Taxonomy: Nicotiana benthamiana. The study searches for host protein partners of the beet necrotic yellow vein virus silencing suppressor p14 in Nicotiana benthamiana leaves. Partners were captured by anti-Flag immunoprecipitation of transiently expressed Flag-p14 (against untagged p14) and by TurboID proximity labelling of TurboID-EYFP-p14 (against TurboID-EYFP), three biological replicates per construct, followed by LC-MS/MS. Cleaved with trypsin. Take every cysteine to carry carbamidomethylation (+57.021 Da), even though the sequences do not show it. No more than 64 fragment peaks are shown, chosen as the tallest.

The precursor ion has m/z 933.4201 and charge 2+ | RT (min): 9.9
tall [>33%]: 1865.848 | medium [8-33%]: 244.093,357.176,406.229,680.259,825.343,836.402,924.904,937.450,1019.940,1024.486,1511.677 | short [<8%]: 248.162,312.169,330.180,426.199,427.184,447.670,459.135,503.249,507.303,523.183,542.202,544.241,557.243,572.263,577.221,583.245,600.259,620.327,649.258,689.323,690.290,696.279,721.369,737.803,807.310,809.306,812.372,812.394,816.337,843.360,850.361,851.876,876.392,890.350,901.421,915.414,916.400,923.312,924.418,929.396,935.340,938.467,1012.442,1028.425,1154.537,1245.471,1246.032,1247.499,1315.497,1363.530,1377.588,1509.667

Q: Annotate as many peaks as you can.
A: y2 +TK at 248.162, y4 +GT at 406.229, y6 +DV at 620.327, y7 +T at 721.369, y8 +D at 836.402, y9 +T at 937.450, y10 +S at 1024.486, y14 at 1509.667, b3 +N[Deamidated]GA at 244.093, b4 +I at 357.176, b6 +DQ at 600.259, b9 +NQS at 929.396, b6-NH3 at 583.245, b8-NH3 at 825.343, b10-H2O at 1012.442, parent-H2O^2+ at 924.418, parent-NH3^2+ at 924.904, parent at 1865.848

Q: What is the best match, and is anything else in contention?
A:
1. N[Deamidated]GAIDQNQSTDTDVGTTK: 0.95

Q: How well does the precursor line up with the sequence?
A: The theoretical value, m/z 933.4216, yields a relative error of -1.6 ppm.

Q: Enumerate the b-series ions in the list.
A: b3, b4, b6 and b9.